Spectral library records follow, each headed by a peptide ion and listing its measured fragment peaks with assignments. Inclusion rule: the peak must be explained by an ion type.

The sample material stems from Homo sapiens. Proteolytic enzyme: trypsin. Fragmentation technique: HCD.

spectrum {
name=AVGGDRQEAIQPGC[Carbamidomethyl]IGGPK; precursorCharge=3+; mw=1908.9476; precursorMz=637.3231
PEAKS
133.043,5 C(cam) immonium
143.118,36 a2+
171.113,15 b2+
244.166,6 y2+
301.187,10 y3+
315.112,4 PGC[Carbamidomethyl] internal
358.208,21 y4+
393.201,22 y8++
434.206,3 b9-NH3++
442.715,4 b9++
471.293,10 y5+
631.323,4 y6+
688.344,16 y7+
785.397,100 y8+
813.384,16 b8+
870.426,22 y17++
884.419,36 b9+
896.432,5 y9-NH3+
969.515,18 a10+
997.504,27 b10+
1125.565,12 b11+
}
Chance of being right: 0.99

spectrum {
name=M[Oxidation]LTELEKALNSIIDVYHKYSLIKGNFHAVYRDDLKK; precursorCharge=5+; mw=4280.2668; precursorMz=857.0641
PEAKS
120.081,14 F immonium
129.102,39 y1-H2O+
136.076,23 Y immonium
147.113,26 y1+
197.129,20 b2-CH4SO+
231.098,17 TE internal
233.131,100 a2+
261.126,47 b2+
301.130,13 YH internal
362.175,14 b3+
388.293,19 y3+
773.401,14 y13-NH3++
781.903,33 y13++
811.447,19 y20+++
845.956,13 y14++
846.455,17 y14++ isotope
898.823,19 y22+++
920.496,14 y7-NH3+
932.476,20 b8+
937.167,31 y23+++
959.041,17 y16++
974.857,50 y24+++
1002.548,27 y17++
1012.554,23 y25+++
1041.562,15 y26+++
1084.084,61 y18++
1107.617,15 y9+
1140.952,26 y29+++
1148.132,21 y19++
1183.649,14 y30+++
1216.661,20 y20++
1244.678,14 y10+
1405.231,13 y23++
}
Chance of being right: 0.99

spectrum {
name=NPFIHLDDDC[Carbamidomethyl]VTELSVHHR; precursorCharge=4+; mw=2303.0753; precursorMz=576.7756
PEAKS
175.119,37 y1+
201.123,13 VT internal
203.102,19 TE-CO internal
225.122,13 y3++
231.097,28 TE internal
312.179,37 y2+
318.173,12 y5++
374.713,43 y6++
413.214,7 y10+++
430.229,7 y7-H2O++
439.234,20 y7++
449.235,64 y3+
480.753,18 y8-H2O++
489.759,100 y8++
534.247,7 b9++
539.295,25 y9++
548.299,17 y4+
635.336,88 y5+
676.820,6 y11++
734.330,6 y12++
748.421,49 y6+
877.465,23 y7+
978.502,25 y8+
}
Chance of being right: 0.99

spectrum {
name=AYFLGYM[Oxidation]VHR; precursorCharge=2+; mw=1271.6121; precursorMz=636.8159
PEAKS
110.072,28 H immonium
120.081,97 F immonium
136.076,54 Y immonium
175.119,25 y1+
207.114,72 a2+
233.165,19 FL-CO internal
235.108,69 b2+
237.135,2 VH internal
261.161,6 FL internal
283.145,9 YF-CO internal
311.139,3 YF internal
312.179,10 y2+
382.177,33 b3+
389.688,6 y6++
411.247,9 y3+
446.231,6 y7++
494.284,9 y4-CH4SO+
519.766,8 y8++
558.284,7 y4+
657.349,11 y5-CH4SO+
714.370,91 y6-CH4SO+
721.347,16 y5+
778.368,100 y6+
827.455,40 y7-CH4SO+
891.453,34 y7+
974.523,37 y8-CH4SO+
1038.522,20 y8+
}
Chance of being right: 0.99

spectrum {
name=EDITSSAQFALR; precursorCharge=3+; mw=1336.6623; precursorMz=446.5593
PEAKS
120.081,42 F immonium
158.092,8 y1-NH3+
175.118,49 y1+
227.065,10 b2-H2O+
245.076,9 b2+
271.176,9 y2-NH3+
288.202,25 y2+
340.148,8 b3-H2O+
359.239,58 y3+
441.197,29 b4-H2O+
489.281,3 y4-NH3+
506.307,100 y4+
615.262,3 b6-H2O+
617.339,31 y5-NH3+
634.362,25 y5+
705.399,12 y6+
792.435,10 y7+
}
Chance of being right: 0.99